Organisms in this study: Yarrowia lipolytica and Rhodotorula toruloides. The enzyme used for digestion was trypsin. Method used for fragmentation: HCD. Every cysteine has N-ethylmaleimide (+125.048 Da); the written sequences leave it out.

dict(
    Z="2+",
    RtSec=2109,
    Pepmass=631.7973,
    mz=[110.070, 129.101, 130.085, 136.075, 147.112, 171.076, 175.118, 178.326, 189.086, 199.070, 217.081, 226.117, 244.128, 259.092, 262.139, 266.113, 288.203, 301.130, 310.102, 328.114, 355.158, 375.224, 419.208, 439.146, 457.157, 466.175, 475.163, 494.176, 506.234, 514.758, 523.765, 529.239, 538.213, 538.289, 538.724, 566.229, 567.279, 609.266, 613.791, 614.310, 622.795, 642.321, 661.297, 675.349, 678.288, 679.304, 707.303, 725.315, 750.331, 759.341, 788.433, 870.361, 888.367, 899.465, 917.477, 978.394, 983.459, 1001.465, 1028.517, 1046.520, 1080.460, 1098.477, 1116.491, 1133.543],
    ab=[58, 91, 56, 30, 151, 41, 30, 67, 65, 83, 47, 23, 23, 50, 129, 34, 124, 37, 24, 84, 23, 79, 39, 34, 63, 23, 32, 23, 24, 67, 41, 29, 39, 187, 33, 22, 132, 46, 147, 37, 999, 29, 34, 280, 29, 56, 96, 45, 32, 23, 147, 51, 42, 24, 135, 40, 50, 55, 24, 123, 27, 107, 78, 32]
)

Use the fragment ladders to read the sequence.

The precursor is at m/z 631.7973, its charge is 2+, and its neutral mass is 1261.580 Da.

y series (read from the C-terminus; start 19.018, water plus a proton):
y1 147.112: +128.094 = K
y2 262.139: +115.027 = D
y3 375.224: +113.085 = L/I
y4 538.289: +163.065 = Y
y5 675.349: +137.060 = H
y6 788.433: +113.084 = L/I
y7 917.477: +129.044 = E
y8 1046.520: +129.043 = E
y9 1133.543: +87.023 = S
From the last y ion to the intact peptide (MH+): 129.04 = E

From the N-terminus, the b series, with one proton (1.007) as its origin:
b2 217.081: +216.074 = perhaps D + T, or E + S (order unknown)
b4 475.163: +258.082 = perhaps E + E
b6 725.315: +250.152 = perhaps H + L/I (order unknown)
b7 888.367: +163.052 = Y
b8 1001.465: +113.098 = L/I
b9 1116.491: +115.026 = D
What is left from the last b ion to MH+ less water: 128.09 = K

The matching sequence is ESEELHYLDK, which has a calculated mass of 1261.583 Da. The steps do not tell L from I, so the letters chosen there are not shown by the ladders.

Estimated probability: 0.99
Annotated peaks: 147.112 y1, 262.139 y2, 375.224 y3, 538.289 y4, 675.349 y5, 788.433 y6, 917.477 y7, 1046.520 y8, 523.765 y8++, 1133.543 y9, 567.279 y9++, 217.081 b2, 475.163 b4, 725.315 b6, 888.367 b7, 1001.465 b8, 1116.491 b9, 129.101 y1-H2O, 130.085 y1-NH3, 244.128 y2-H2O, 899.465 y7-H2O, 1028.517 y8-H2O, 514.758 y8-H2O++, 199.070 b2-H2O, 328.114 b3-H2O, 457.157 b4-H2O, 707.303 b6-H2O, 870.361 b7-H2O, 983.459 b8-H2O, 1098.477 b9-H2O, 189.086 a2, 622.795 prec-H2O++, 259.092 EE internal, 301.130 HY internal, 529.239 HYLD internal, 110.070 Imm-H, 136.075 Imm-Y